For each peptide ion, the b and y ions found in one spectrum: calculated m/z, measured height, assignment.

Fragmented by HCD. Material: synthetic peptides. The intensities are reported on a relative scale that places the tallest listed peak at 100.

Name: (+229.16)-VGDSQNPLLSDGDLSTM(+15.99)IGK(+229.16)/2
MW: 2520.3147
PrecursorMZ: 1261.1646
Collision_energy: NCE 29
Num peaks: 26
329.24 24 b1
376.28 33 y1
386.26 4 b2
433.30 46 y2
501.29 100 b3
546.38 17 y3
588.32 13 b4
693.42 7 y4
716.38 28 b5
794.46 11 y5
830.42 77 b6
881.50 12 y6
927.47 7 b7
994.58 25 y7
1040.56 33 b8
1068.54 5 y18++
1153.64 50 b9
1166.63 45 y9
1240.67 16 b10
1281.66 11 y10
1355.70 62 b11
1368.69 28 y11
1481.77 13 y12
1527.75 32 b13
1640.83 6 b14
1691.91 17 y14

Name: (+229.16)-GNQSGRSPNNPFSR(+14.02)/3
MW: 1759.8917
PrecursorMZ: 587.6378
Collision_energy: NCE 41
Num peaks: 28
189.13 79 y1
260.65 5 y4++
276.17 15 y2
287.19 11 b1
401.23 35 b2
415.23 40 b6++
423.24 11 y3
458.74 10 b7++
466.73 2 y8++
520.29 63 y4
529.29 35 b3
544.78 2 y9++
564.29 51 b9++
573.29 9 y10++
616.33 22 b4
616.81 7 y11++
621.31 100 b10++
634.33 20 y5
669.84 12 b11++
673.35 19 b5
680.84 4 y12++
737.86 4 y13++
743.37 12 b12++
748.37 15 y6
786.89 8 b13++
845.43 48 y7
932.46 23 y8
1127.58 3 b9

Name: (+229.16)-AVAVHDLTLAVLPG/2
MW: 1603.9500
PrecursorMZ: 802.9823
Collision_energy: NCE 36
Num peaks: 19
173.09 25 y2
286.18 6 y3
301.21 2 b1
400.28 2 b2
468.28 60 b7++
471.31 6 b3
518.30 2 y10++
518.80 100 b8++
570.38 17 b4
575.35 34 b9++
610.86 72 b10++
660.40 4 b11++
707.44 8 b5
822.47 9 b6
935.55 6 b7
1036.60 4 b8
1149.68 4 b9
1220.72 4 b10
1319.79 2 b11

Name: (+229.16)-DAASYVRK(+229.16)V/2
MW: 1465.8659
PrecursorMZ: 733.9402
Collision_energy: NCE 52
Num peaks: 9
345.20 100 b1
416.23 52 b2
475.34 20 y2
487.27 45 b3
574.30 53 b4
631.45 3 y3
737.37 15 b5
836.44 6 b6
1122.68 4 y8

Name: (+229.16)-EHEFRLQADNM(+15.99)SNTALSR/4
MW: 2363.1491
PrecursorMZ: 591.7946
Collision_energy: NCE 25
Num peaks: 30
175.12 4 y1
262.15 12 y2
274.16 4 y5++
331.19 1 y6++
359.21 1 b1
374.70 1 y7++
375.24 30 y3
446.27 48 y4
448.22 4 y8++
452.57 5 b9+++
464.75 1 b5++
490.58 37 b10+++
505.24 2 y9++
539.59 69 b11+++
547.32 52 y5
568.61 8 b12+++
585.32 14 b7++
606.62 3 b13+++
620.84 6 b8++
625.31 10 b3
640.30 23 b14+++
661.36 37 y6
678.35 37 b9++
735.37 100 b10++
748.39 35 y7
808.89 33 b11++
852.40 13 b12++
895.43 2 y8
909.43 12 b13++
995.47 3 b15++

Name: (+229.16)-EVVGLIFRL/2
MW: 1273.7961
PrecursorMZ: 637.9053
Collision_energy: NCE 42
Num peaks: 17
132.10 3 y1
288.20 9 y2
331.22 38 y5++
359.21 79 b1
435.27 11 y3
458.28 46 b2
548.36 5 y4
557.35 24 b3
572.36 10 b8++
614.37 100 b4
661.44 2 y5
718.46 12 y6
727.46 86 b5
817.53 13 y7
840.54 26 b6
916.60 19 y8
987.61 6 b7

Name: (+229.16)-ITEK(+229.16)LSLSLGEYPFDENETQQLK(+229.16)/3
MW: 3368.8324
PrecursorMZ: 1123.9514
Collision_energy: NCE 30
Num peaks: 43
343.25 7 b1
376.28 25 y1
465.80 3 b4++
489.36 11 y2
522.35 4 b5++
565.86 8 b6++
573.34 3 b3
617.42 13 y3
622.40 12 b7++
665.92 18 b8++
722.46 19 b9++
745.48 12 y4
750.97 17 b10++
789.40 36 y11++
815.49 79 b11++
846.52 17 y5
870.94 17 y12++
897.03 100 b12++
945.55 5 b13++
963.97 2 y14++
975.57 10 y6
1019.09 9 b14++
1043.69 4 b5
1076.60 25 b15++
1089.61 14 y7
1141.12 11 b16++
1198.14 5 b17++
1218.65 18 y8
1243.80 6 b7
1262.66 9 b18++
1313.19 4 b19++
1330.83 5 b8
1333.68 10 y9
1377.22 4 b20++
1441.25 4 b21++
1443.92 6 b9
1480.75 5 y10
1497.79 4 b22++
1514.30 4 y22++
1577.80 31 y11
1629.98 8 b11
1740.86 3 y12
1793.05 7 b12

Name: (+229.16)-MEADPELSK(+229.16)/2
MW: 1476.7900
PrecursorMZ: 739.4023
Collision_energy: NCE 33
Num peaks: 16
361.21 12 b1
376.28 10 y1
463.31 12 y2
490.25 17 b2
561.29 8 b3
576.39 11 y3
676.32 100 b4
705.43 2 y4
773.37 1 b5
802.49 95 y5
902.41 8 b6
917.51 6 y6
988.55 6 y7
1015.50 4 b7
1102.53 2 b8
1117.59 7 y8

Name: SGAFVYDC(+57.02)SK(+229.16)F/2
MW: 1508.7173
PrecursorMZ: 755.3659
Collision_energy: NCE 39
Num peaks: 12
145.06 28 b2
216.10 100 b3
363.17 32 b4
462.23 5 b5
523.34 20 y2
610.38 24 y3
625.30 1 b6
770.41 38 y4
885.43 33 y5
1048.50 53 y6
1147.57 12 y7
1294.63 1 y8

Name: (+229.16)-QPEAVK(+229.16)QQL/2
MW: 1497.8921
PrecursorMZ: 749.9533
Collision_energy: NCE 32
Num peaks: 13
358.23 100 b1
556.35 12 b6++
571.34 13 y8++
584.32 8 b3
620.38 17 b7++
655.36 7 b4
684.41 26 b8++
745.48 13 y4
754.43 11 b5
844.55 5 y5
915.58 9 y6
1044.63 2 y7
1141.68 85 y8